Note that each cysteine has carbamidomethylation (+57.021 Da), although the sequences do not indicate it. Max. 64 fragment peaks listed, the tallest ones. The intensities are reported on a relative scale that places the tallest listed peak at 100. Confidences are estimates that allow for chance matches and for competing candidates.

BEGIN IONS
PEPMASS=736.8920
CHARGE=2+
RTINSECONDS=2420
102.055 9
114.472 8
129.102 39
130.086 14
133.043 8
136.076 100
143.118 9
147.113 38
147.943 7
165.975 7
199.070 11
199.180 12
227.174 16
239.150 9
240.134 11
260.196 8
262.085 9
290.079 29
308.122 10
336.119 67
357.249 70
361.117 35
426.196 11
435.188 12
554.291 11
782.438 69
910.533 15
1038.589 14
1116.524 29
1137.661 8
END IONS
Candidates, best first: {"DGYVQKPNVDPLK": "very high"}
Mods: none
Share of listed intensity explained: 73%
Backbone bonds with an ion: 7 of 12
Observed mass: 1471.769 Da
Order not shown by the fragments: D1-Y3, P7-D10
Fragment annotation: 136.076 [Y immonium], 357.249 [y3], 782.438 [y7], 336.119 [b3], 129.102 [y1-H2O], 147.113 [y1], 1116.524 [b10], 910.533 [y8], 130.086 [y1-NH3], 1038.589 [y9], 435.188 [b4], 426.196 [PNVD internal], 308.122 [a3], 260.196 [y2], 1137.661 [y10]

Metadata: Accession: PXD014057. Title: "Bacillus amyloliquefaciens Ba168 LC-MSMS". The origin of the sample is Bacillus amyloliquefaciens. Sample details: strain: Ba168 (CGMCC 6462); material: culture supernatant proteins; medium: inorganic nitrogen medium (glucose, ammonium sulfate); time: 72 h; extract: ammonium sulfate precipitate, tryptic digest. Protein cleavage by trypsin. Instrument = Q Exactive.